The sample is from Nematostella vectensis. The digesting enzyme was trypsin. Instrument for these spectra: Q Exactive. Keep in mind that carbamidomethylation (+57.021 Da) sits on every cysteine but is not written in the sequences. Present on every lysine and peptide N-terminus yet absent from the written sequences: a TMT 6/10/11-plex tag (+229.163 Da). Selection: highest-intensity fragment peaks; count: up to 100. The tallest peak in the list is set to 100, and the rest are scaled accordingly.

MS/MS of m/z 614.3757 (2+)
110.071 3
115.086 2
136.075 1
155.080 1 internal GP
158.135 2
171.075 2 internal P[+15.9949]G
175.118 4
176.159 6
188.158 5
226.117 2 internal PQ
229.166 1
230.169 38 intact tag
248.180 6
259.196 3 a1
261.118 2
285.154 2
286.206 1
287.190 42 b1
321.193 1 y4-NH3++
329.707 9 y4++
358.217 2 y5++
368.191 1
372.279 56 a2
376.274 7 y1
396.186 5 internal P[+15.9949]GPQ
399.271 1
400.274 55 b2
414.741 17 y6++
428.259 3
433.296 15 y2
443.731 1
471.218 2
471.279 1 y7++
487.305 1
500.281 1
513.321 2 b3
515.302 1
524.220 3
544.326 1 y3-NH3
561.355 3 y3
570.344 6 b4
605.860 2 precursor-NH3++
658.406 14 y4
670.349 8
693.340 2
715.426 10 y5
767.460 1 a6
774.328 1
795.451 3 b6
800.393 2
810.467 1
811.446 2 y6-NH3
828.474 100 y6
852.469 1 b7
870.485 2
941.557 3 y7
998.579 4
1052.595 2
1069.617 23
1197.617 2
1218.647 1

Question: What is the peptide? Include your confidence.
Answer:
1. GIP[+15.9949]GPQGK | probable, 90%